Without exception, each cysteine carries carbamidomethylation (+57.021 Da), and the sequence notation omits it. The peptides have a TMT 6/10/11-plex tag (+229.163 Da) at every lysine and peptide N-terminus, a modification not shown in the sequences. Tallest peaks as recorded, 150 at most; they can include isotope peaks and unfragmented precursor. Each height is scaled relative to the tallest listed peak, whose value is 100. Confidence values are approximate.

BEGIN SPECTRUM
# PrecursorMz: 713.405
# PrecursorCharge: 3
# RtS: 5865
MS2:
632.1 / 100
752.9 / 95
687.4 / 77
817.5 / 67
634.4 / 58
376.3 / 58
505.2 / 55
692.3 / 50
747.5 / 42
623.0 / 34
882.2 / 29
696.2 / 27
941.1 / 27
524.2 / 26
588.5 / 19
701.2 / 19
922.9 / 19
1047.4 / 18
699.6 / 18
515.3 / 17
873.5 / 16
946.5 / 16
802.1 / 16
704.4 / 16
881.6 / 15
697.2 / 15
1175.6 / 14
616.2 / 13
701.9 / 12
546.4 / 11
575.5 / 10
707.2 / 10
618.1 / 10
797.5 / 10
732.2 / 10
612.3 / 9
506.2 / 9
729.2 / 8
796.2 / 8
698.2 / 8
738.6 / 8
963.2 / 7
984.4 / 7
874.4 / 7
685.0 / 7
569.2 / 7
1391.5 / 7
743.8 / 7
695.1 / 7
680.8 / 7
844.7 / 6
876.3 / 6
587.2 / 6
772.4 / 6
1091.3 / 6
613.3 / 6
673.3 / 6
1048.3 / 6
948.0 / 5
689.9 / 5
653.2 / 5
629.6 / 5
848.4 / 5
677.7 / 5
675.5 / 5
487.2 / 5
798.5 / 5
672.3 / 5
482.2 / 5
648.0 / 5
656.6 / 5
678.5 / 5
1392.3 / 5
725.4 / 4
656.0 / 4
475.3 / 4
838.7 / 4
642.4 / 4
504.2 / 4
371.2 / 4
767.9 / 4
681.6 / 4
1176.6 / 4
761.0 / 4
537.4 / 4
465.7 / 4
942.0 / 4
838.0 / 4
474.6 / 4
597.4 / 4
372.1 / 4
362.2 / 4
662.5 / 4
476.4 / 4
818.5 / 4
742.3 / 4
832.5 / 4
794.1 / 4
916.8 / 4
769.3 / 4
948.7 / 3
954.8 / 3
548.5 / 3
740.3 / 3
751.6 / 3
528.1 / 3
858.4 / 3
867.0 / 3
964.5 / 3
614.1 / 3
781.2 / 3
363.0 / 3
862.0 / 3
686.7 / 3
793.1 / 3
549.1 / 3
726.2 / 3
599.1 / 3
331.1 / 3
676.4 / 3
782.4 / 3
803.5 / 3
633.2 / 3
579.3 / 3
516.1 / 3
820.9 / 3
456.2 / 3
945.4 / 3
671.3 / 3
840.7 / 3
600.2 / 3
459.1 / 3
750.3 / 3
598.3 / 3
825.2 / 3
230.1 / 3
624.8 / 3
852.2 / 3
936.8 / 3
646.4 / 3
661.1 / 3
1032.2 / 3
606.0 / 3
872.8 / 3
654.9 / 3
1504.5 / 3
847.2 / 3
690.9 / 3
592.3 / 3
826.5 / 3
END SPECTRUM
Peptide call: LLLYDTVQSELEEK [secure]
Monoisotopic mass: 2137.1924 Da | Matched intensity: 50% | Organism: Mus musculus | Observed mass: 2137.193 Da | Order taken from the database: L1-V7
Peaks accounted for:
376.3  y1
505.2  y2
506.2  y2 isotope
515.3  b7-H2O++
524.2  b7++
546.4  y7++
588.5  b8++
616.2  y3-H2O
623.0  b9-H2O++
632.1  b9++
634.4  y3
687.4  b10-H2O++
696.2  b10++
747.5  y4
752.9  b11++
817.5  b12++
882.2  b13++
946.5  y6-NH3
1175.6  b8
1176.6  b8 isotope

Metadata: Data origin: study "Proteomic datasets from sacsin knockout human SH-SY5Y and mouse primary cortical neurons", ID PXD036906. The sample was sourced from Mus musculus. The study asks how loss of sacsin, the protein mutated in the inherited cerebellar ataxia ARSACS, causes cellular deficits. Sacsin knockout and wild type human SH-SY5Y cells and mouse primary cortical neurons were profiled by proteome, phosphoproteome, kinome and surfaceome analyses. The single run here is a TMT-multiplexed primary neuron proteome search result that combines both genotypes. Digested with trypsin. Dissociation method: CID. Expect fragment mass errors of up to 0.5 m/z.